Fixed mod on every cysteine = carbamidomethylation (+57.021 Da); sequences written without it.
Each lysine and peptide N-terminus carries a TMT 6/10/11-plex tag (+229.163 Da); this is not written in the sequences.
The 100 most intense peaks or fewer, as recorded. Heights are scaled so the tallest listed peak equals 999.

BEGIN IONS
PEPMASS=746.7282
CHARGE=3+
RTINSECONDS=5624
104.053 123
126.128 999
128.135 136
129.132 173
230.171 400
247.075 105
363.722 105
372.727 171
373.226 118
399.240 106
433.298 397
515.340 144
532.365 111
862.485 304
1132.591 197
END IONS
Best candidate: TAIQTAAMDMLGGSEVGK
ID confidence: very likely
Not ruled out: none
Modified residues: only the fixed ones | Molecular formula: C89[13C]8H166N22[15N]2O31S2 | Monoisotopic mass: 2237.1801 Da | Intensity explained: 86% | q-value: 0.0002 | Measured neutral mass: 2237.163 Da | Order not shown by the fragments: T1-I3, Q4-D9, M10-L11, G12-E15, G17-K18
What each peak is: 104.053 M immonium, 126.128 reporter, 128.135 reporter, 129.132 reporter, 230.171 whole tag, 247.075 int. MD, 433.298 y2, 515.340 b3, 532.365 y3, 862.485 y7, 1132.591 b9

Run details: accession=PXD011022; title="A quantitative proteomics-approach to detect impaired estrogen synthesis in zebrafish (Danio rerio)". Source organism: Danio rerio. Experimental condition: material: liver; time: 21 days exposure. Digest: trypsin. The mass spectrometer used for acquisition was Q Exactive.